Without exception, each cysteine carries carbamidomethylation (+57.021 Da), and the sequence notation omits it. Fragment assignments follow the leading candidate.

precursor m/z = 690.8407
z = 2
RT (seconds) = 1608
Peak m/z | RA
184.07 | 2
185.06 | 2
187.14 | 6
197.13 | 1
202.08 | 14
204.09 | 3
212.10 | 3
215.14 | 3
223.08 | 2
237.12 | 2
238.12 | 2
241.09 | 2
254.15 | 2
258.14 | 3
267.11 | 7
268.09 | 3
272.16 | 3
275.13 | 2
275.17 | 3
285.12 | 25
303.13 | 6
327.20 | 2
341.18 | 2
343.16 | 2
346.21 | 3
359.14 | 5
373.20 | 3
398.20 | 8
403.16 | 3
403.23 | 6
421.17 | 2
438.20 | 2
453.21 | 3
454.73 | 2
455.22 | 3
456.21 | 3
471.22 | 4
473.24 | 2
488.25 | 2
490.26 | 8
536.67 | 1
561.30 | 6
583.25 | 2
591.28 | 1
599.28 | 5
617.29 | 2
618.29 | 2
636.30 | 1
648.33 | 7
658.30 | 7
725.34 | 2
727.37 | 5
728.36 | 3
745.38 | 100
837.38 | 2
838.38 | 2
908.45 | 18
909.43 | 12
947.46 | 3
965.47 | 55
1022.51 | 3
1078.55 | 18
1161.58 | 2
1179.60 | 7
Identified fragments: 184.07 b2-H2O+, 185.06 b2-NH3+, 187.14 TL-CO internal, 197.13 TL-H2O internal, 202.08 b2+, 215.14 TL internal, 254.15 TLG-H2O internal, 258.14 y2-NH3+, 272.16 TLG internal, 275.13 a3+, 275.17 y2+, 285.12 b3-H2O+, 303.13 b3+, 343.16 PSAS internal, 346.21 y3+, 373.20 y8++, 398.20 b4-H2O+, 403.23 y4+, 454.73 y9++, 455.22 b5-H2O+, 456.21 b5-NH3+, 471.22 PSASGA internal, 473.24 b5+, 490.26 y5+, 561.30 y6+, 618.29 b6-H2O+, 636.30 b6+, 648.33 y7+, 727.37 y8-H2O+, 728.36 y8-NH3+, 745.38 y8+, 908.45 y9+, 947.46 y10-H2O+, 965.47 y10+, 1078.55 y11+, 1161.58 y12-H2O+, 1179.60 y12+
Likeliest peptide: NSTLGYPSASGAQK
Probability correct: 99%
Chemical formula: C58H93N17O22 | Mass error: -0.9 ppm | Protein: SH3 domain-containing protein (CTHT_0010590, G0S0M9) | Organism: Chaetomium thermophilum | Measured neutral mass: 1379.667 Da | Order not fixed by the main ion series: N1-S2, Q13-K14

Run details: Sample: Thermochaetoides thermophila. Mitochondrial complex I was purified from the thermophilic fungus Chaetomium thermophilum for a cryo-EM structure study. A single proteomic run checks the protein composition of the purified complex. Sample details: material: purified mitochondrial complex I. Protein cleavage by trypsin. Mass spectrometer: Orbitrap Fusion Lumos. Fragmentation method: HCD.